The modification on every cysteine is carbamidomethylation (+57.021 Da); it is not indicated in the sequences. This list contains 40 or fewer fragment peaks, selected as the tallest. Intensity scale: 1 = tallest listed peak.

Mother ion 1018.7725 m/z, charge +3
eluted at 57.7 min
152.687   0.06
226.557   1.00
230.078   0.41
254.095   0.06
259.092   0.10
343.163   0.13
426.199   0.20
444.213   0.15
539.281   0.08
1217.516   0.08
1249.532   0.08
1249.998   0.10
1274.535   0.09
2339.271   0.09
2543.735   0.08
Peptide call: DNLTLWTSDM[Oxidation]QESDKPGEKEDEAAAEE [low]
Precursor neutral mass: 3053.296 Da
Matched peaks: {"1274.535": "y12", "1249.532": "y22 2+", "230.078": "b2 +DN", "343.163": "b3 +L", "444.213": "b4 +T", "259.092": "y2-H2O", "1217.516": "y22-CH4SO 2+", "426.199": "b4-H2O", "539.281": "b5-H2O"}

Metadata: The sample was sourced from Fomitopsis pinicola. The digesting enzyme was trypsin. Spectra were acquired on Orbitrap Exploris 480.